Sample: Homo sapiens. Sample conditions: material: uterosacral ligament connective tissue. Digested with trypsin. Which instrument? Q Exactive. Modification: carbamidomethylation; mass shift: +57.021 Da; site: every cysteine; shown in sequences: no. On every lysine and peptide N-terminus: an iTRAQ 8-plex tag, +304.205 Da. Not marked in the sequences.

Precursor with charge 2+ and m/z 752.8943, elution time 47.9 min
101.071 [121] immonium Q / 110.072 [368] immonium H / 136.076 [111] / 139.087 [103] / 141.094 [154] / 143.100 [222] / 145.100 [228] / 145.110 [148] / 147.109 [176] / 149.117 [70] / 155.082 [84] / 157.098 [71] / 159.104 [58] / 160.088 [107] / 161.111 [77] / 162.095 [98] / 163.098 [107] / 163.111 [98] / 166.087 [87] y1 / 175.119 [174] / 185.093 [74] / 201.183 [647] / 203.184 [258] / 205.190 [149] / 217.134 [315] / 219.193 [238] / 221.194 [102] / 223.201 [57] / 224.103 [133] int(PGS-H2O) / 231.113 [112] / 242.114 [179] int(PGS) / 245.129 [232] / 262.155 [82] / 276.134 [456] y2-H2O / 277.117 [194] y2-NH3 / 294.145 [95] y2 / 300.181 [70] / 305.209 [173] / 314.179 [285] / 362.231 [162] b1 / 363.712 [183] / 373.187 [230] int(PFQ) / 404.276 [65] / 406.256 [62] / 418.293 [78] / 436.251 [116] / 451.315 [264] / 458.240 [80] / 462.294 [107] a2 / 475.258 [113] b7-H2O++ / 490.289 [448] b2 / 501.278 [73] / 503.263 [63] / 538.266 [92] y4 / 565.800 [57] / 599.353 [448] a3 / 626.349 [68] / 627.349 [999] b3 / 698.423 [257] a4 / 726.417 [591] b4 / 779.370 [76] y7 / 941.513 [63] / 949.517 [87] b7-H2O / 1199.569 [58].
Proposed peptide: GQHVPGSPFQF (99%)
Elemental formula: C63[13C]7H101N18[15N]O18 | Theoretical neutral mass: 1503.7777 Da | Precursor mass error: -2.4 ppm | Matched intensity: 46% | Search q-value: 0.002 | Precursor neutral mass: 1503.774 Da | Termini: one end was not made by the enzyme | Residues the ladder does not order: P5-S7, P8-F9